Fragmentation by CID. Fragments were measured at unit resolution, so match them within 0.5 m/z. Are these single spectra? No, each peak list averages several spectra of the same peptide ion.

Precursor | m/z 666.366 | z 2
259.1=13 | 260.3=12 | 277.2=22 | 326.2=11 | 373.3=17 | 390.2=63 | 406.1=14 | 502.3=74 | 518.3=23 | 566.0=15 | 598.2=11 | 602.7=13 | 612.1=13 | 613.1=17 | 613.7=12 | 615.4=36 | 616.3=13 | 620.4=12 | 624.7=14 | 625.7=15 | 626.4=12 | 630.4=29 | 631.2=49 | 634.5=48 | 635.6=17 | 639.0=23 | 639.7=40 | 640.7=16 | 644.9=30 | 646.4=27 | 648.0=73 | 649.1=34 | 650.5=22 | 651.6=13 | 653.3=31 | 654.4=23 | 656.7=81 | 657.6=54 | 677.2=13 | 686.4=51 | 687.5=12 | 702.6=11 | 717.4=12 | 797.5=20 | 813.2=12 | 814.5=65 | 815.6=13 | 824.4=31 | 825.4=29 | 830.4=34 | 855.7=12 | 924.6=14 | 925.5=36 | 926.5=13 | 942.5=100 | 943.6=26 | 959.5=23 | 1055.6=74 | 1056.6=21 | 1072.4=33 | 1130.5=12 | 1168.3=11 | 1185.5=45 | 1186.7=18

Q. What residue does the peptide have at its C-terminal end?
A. Lysine, symbol K.

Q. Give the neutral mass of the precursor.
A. It comes to 1330.717 Da, via (m/z − 1.00728) × 2.

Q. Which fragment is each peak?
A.
mz,ion
373.3,y3 +IIK
502.3,y4 +E
615.4,y5 +I
686.4,y6 +A
814.5,y7 +Q
942.5,y8 +Q
1055.6,y9 +L
277.2,b2 +M[+15.9949]E
390.2,b3 +L
518.3,b4 +Q
646.4,b5 +Q
717.4,b6 +A
830.4,b7 +I
959.5,b8 +E
1072.4,b9 +I
1185.5,b10 +I
797.5,y7-NH3
259.1,b2-H2O
616.3,y5+i
687.5,y6+i
815.6,y7+i
943.6,y8+i
1056.6,y9+i
1186.7,b10+i

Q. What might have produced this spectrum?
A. M[+15.9949]ELQQAIEIIK (confident)

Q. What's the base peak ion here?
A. Peak at m/z 942.5, assigned y8: the last 8 residues (QQAIEIIK), charge 1+.